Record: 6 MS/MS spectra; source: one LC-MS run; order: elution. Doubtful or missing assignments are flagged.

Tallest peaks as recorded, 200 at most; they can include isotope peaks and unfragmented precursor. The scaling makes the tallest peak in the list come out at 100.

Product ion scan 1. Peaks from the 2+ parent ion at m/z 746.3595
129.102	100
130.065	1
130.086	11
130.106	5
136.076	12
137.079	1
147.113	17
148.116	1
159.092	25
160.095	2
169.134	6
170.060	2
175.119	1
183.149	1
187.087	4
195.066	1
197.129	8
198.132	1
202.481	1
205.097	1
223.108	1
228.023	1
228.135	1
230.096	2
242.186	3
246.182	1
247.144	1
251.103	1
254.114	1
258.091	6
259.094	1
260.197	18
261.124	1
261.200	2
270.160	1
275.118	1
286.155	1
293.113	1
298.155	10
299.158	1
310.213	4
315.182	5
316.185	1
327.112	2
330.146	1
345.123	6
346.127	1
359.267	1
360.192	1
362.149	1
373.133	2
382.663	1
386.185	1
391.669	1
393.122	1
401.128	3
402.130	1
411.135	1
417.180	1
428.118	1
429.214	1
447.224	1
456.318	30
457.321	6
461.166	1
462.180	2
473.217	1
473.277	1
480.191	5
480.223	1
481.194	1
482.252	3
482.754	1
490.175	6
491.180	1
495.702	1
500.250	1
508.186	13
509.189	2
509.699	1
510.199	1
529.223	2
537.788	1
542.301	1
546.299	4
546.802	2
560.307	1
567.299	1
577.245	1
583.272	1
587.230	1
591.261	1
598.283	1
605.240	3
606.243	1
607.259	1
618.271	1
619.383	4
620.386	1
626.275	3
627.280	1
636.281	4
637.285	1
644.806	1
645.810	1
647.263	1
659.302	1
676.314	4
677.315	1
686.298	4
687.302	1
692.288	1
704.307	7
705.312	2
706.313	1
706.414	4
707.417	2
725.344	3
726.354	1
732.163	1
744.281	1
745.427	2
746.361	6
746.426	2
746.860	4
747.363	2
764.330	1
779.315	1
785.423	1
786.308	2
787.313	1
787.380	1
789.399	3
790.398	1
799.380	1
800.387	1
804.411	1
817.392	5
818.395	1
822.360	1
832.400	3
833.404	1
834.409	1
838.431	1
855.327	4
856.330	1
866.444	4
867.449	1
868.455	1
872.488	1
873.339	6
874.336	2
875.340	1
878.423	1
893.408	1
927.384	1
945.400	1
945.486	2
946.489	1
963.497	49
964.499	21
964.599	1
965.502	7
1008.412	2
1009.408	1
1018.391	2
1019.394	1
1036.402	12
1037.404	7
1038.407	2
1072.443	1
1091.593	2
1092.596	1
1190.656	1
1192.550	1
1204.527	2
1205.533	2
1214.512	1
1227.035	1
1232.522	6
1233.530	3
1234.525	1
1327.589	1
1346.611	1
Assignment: C[Pyro-carbamidomethyl]AWKPC[Carbamidomethyl]SYPVIK 70%; alternatively something unlisted 30%
Annotation: 129.102 = y1-H2O; 130.086 = y1-NH3; 130.106 = y1-H2O+i; 136.076 = Y immonium; 137.079 = Y immonium+i; 147.113 = y1; 148.116 = y1+i; 159.092 = W immonium; 160.095 = W immonium+i; 169.134 = internal PV-CO; 197.129 = internal PV; 198.132 = internal PV+i; 223.108 = internal SY-CO; 230.096 = internal PC[Carbamidomethyl]-CO; 242.186 = y2-H2O; 251.103 = internal SY; 258.091 = internal PC[Carbamidomethyl]; 259.094 = internal PC[Carbamidomethyl]+i; 260.197 = y2; 261.124 = internal YP; 261.200 = y2+i; 310.213 = internal PVI; 315.182 = internal WK; 316.185 = internal WK+i; 327.112 = internal PC[Carbamidomethyl]S-H2O; 345.123 = internal PC[Carbamidomethyl]S; 346.127 = internal PC[Carbamidomethyl]S+i; 359.267 = y3; 360.192 = internal YPV; 373.133 = a3; 386.185 = internal KPC[Carbamidomethyl]; 393.122 = internal C[Carbamidomethyl]SY-H2O; 401.128 = b3; 402.130 = b3+i; 411.135 = internal C[Carbamidomethyl]SY; 447.224 = internal SYPV; 456.318 = y4; 457.321 = y4+i; 473.217 = internal KPC[Carbamidomethyl]S; 473.277 = internal YPVI; 482.252 = y8²⁺; 482.754 = y8²⁺+i; 508.186 = internal PC[Carbamidomethyl]SY; 509.189 = internal PC[Carbamidomethyl]SY+i; 509.699 = b8-H2O²⁺; 510.199 = b8-H2O²⁺+i; 529.223 = b4; 537.788 = y9-NH3²⁺; 546.299 = y9²⁺; 546.802 = y9²⁺+i; 598.283 = a5; 605.240 = internal PC[Carbamidomethyl]SYP; 606.243 = internal PC[Carbamidomethyl]SYP+i; 619.383 = y5; 620.386 = y5+i; 626.275 = b5; 627.280 = b5+i; 704.307 = internal PC[Carbamidomethyl]SYPV; 705.312 = internal PC[Carbamidomethyl]SYPV+i; 706.313 = internal PC[Carbamidomethyl]SYPV+2i; 706.414 = y6; 707.417 = y6+i; 746.361 = parent²⁺; 746.860 = parent²⁺+i; 747.363 = parent²⁺+2i; 786.308 = b6; 787.313 = b6+i; 855.327 = b7-H2O; 856.330 = b7-H2O+i; 866.444 = y7; 867.449 = y7+i; 868.455 = y7+2i; 873.339 = b7; 874.336 = b7+i; 875.340 = b7+2i; 945.486 = y8-H2O; 946.489 = y8-H2O+i; 963.497 = y8; 964.499 = y8+i; 965.502 = y8+2i; 1008.412 = a8; 1009.408 = a8+i; 1018.391 = b8-H2O; 1019.394 = b8-H2O+i; 1036.402 = b8; 1037.404 = b8+i; 1038.407 = b8+2i; 1091.593 = y9; 1092.596 = y9+i; 1204.527 = a10; 1205.533 = a10+i; 1214.512 = b10-H2O; 1232.522 = b10; 1233.530 = b10+i; 1234.525 = b10+2i; 1327.589 = b11-H2O

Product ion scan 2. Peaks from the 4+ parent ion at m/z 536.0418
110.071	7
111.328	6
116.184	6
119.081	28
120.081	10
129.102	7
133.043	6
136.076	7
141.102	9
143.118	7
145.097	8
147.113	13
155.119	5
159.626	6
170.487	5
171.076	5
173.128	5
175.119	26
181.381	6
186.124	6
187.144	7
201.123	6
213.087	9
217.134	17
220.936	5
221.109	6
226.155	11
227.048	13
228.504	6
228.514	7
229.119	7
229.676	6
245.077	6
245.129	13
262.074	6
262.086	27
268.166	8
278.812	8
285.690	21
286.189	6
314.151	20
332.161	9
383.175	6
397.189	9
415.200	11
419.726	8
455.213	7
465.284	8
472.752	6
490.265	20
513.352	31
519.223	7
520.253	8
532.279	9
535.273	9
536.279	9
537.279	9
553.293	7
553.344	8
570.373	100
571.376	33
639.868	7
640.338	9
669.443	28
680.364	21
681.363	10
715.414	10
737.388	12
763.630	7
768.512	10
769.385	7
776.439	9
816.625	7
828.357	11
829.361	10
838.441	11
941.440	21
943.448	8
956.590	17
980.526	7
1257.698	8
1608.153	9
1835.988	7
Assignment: TC[Carbamidomethyl]PKPDELPFSTVVPLK[Carbamidomethyl]R 40%; alternatively something unlisted 60%
Annotation: 120.081 = F immonium; 133.043 = C(cam) immonium; 175.119 = y1; 262.086 = b2; 285.690 = y4²⁺; 286.189 = y4²⁺+i; 314.151 = internal PFS-H2O; 332.161 = internal PFS; 455.213 = internal PDEL; 532.279 = internal PFSTV; 553.344 = y4-NH3; 570.373 = y4; 571.376 = y4+i; 669.443 = y5; 680.364 = internal PKPDEL; 681.363 = internal PKPDEL+i; 768.512 = y6; 828.357 = b7; 829.361 = b7+i; 941.440 = b8; 956.590 = y8

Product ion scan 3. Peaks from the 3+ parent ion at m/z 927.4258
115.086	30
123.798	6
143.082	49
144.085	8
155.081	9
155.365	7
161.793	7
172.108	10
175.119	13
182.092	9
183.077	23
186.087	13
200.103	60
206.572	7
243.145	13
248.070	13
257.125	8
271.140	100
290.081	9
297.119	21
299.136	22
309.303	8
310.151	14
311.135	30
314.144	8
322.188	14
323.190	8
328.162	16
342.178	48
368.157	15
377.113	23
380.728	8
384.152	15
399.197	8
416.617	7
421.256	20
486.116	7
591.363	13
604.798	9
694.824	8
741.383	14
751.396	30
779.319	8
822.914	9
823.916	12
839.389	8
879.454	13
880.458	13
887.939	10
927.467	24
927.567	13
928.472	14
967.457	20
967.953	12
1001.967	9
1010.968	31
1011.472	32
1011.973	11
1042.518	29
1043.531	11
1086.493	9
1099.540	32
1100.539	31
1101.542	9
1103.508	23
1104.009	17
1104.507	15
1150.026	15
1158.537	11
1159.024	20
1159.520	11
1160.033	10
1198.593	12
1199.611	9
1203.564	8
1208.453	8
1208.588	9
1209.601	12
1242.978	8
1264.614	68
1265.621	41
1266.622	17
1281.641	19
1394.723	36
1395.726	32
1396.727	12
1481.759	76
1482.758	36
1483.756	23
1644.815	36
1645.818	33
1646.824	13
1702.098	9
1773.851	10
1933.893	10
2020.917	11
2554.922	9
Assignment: [Carbamidomethyl]-AAQAQGQSC[Carbamidomethyl]EYSLMVGYQC[Carbamidomethyl]GLVFR 65%; alternatively something unlisted 35%
Annotation: 172.108 = a2; 175.119 = y1; 182.092 = b2-H2O; 200.103 = b2; 257.125 = internal AQG; 271.140 = internal AQA; 310.151 = b3-H2O; 311.135 = b3-NH3; 314.144 = internal QGQ; 322.188 = y2; 328.162 = b3; 377.113 = internal SC[Carbamidomethyl]E; 399.197 = b4; 421.256 = y3; 591.363 = y5; 751.396 = y6; 879.454 = y7; 880.458 = y7+i; 1042.518 = y8; 1099.540 = y9; 1100.539 = y9+i; 1101.542 = y9+2i; 1198.593 = y10

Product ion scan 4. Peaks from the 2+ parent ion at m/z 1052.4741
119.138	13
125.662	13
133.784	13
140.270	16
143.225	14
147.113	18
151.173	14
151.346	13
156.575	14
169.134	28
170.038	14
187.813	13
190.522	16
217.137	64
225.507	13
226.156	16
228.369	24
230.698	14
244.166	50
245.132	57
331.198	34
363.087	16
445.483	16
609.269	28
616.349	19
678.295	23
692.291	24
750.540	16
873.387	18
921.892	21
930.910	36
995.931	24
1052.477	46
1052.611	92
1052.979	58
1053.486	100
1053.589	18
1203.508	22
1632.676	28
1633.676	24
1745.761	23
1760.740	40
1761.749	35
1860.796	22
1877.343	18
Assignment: IMVGADSVQC[Carbamidomethyl]YHFGWSPK with a sodium ion in place of a proton (+21.982 Da); the site is not settled 90%
Annotation: 147.113 = y1; 217.137 = a2; 226.156 = y2-H2O; 244.166 = y2; 245.132 = b2; 331.198 = y3; 609.269 = b6; 678.295 = b7-H2O; 692.291 = b12²⁺; 921.892 = b16-H2O²⁺; 995.931 = y17²⁺; 1052.477 = parent²⁺; 1052.979 = parent²⁺+i; 1053.486 = parent²⁺+2i; 1632.676 = y13; 1633.676 = y13+i; 1760.740 = y15; 1761.749 = y15+i; 1860.796 = b16

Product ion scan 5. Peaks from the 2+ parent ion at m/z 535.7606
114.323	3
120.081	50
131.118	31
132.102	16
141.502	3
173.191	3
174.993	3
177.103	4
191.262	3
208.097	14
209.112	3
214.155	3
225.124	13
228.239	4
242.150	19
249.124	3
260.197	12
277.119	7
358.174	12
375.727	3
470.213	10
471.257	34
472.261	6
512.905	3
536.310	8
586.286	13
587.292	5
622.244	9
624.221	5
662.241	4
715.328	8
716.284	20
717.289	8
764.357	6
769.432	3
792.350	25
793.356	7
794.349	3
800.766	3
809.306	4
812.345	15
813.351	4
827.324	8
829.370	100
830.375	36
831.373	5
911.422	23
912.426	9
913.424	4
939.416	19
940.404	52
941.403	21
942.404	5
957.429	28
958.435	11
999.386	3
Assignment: LQNEDLGFL with a sodium ion in place of a proton (+21.982 Da); the site is not settled 90%
Annotation: 120.081 = F immonium; 132.102 = y1; 214.155 = a2; 225.124 = b2-NH3; 242.150 = b2; 586.286 = y5; 587.292 = y5+i; 622.244 = b5; 715.328 = y6; 764.357 = a7; 792.350 = b7; 793.356 = b7+i; 812.345 = y7-NH3; 813.351 = y7-NH3+i; 829.370 = y7; 830.375 = y7+i; 831.373 = y7+2i; 911.422 = a8; 912.426 = a8+i; 913.424 = a8+2i; 939.416 = b8; 940.404 = y8-NH3; 941.403 = y8-NH3+i; 942.404 = y8-NH3+2i; 957.429 = y8; 958.435 = y8+i

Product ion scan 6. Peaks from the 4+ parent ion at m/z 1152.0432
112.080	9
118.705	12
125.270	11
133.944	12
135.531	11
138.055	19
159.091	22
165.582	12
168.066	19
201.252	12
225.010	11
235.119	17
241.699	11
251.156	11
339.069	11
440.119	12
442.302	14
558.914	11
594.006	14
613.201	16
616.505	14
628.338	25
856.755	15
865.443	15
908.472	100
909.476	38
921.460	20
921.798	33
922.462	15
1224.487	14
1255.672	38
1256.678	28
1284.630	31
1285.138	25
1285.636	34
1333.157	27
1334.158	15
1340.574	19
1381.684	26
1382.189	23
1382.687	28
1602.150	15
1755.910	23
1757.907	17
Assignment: LEGDSLIHC[Carbamidomethyl]EADNSWNPPPPTC[Carbamidomethyl]ELN[Deamidated]GC[Carbamidomethyl]LGLPHIPHALWER selected as M+2 60%; alternatively something unlisted 40%
Annotation: 159.091 = W immonium; 235.119 = internal PH; 628.338 = y10²⁺; 856.755 = y22³⁺; 865.443 = b8; 908.472 = y7; 909.476 = y7+i; 921.460 = y24³⁺; 921.798 = y24³⁺+i; 1255.672 = y10; 1256.678 = y10+i; 1284.630 = y22²⁺; 1285.138 = y22²⁺+i; 1285.636 = y22²⁺+2i; 1333.157 = y23²⁺; 1340.574 = b12; 1381.684 = y24²⁺; 1382.189 = y24²⁺+i; 1382.687 = y24²⁺+2i; 1755.910 = y15

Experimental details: The protease used was trypsin. Instrument | Q Exactive.